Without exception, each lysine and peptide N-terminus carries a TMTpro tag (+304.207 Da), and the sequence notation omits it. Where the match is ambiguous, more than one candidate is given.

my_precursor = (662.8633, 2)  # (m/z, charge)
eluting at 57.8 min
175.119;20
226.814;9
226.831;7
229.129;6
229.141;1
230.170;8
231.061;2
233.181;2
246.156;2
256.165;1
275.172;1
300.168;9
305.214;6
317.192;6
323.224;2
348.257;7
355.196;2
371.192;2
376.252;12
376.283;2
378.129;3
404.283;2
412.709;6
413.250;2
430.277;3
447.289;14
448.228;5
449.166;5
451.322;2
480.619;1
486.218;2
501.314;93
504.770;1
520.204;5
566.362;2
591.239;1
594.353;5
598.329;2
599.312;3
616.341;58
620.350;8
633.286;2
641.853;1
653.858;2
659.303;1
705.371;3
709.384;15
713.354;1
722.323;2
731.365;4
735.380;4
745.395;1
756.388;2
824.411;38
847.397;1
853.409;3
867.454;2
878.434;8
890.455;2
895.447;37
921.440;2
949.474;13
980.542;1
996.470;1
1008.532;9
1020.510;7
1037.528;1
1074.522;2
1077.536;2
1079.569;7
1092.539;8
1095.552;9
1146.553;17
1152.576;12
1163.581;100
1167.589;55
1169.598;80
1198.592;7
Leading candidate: AAFDDAIAAR
Confidence in the match: near certain, 99%
Could also be: nothing close
Formula: C52[13C]7H94N14[15N]2O18 | Cleavages seen: 9 of 9 | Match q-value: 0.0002
Peak identities: y5 (501.31) | y6 (616.34) | b5 (824.41) | b6 (895.45) | y1 (175.12) | b4 (709.38) | b2 (447.29) | y9 (949.47) | b1 (376.25) | y3-NH3 (300.17) | b7 (1008.53) | y8 (878.43) | b8 (1079.57) | a1 (348.26) | y2-NH3 (229.13) | whole tag (305.21) | y3 (317.19) | b3 (594.35) | internal AFDD (449.17) | y7 (731.37) | internal FDD (378.13) | y4 (430.28) | y6-NH3 (599.31) | y6-H2O (598.33) | y2 (246.16) | a3 (566.36) | internal DAIA (371.19) | a6 (867.45) | y4-NH3 (413.25) | internal DD (231.06) | precursor-H2O^2 (653.86) | internal AIA (256.17) | y7-H2O (713.35) | a7 (980.54)

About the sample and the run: For digestion, trypsin was used. Acquisition instrument: Orbitrap Fusion Lumos.